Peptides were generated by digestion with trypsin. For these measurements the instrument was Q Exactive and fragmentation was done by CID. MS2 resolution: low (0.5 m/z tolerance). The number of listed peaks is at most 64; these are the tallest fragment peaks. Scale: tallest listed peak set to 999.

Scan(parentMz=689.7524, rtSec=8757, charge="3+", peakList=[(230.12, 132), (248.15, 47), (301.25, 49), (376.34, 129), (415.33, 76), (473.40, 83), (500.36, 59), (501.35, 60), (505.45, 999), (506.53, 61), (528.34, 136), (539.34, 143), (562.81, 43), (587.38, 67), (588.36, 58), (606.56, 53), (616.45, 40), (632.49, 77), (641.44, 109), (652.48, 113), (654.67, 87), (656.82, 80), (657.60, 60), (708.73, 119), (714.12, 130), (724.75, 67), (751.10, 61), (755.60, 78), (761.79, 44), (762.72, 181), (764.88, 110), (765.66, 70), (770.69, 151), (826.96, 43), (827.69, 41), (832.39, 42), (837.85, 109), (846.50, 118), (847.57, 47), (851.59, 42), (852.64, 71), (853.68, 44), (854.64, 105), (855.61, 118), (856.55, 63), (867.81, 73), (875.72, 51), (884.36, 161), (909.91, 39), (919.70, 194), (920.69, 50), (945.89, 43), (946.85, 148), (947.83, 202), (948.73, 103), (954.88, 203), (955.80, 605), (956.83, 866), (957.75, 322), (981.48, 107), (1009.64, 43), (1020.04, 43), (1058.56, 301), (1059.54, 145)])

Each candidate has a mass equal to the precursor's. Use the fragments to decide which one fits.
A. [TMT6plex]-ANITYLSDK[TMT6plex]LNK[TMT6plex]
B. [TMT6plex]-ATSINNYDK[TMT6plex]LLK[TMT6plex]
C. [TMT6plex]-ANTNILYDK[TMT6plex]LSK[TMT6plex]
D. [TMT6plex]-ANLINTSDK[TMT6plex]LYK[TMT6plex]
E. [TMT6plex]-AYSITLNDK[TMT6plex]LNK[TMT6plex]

D, sequence [TMT6plex]-ANLINTSDK[TMT6plex]LYK[TMT6plex]. Count of matched b and y ions: 8 for A, 4 for B, 9 for C, 22 for D and 5 for E.

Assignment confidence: 99%
Annotated peaks: {"301.25": "b1", "376.34": "y1", "415.33": "b2", "500.36": "a3", "505.45": "y4++", "528.34": "b3", "539.34": "y2", "606.56": "y6++", "641.44": "b4", "652.48": "y3", "656.82": "y7++", "708.73": "b9++", "714.12": "y8++", "755.60": "b5", "764.88": "b10++", "770.69": "y9++", "826.96": "y10++", "846.50": "b11++", "884.36": "y11++", "1009.64": "y4", "1058.56": "b8", "1059.54": "b8 M+1"}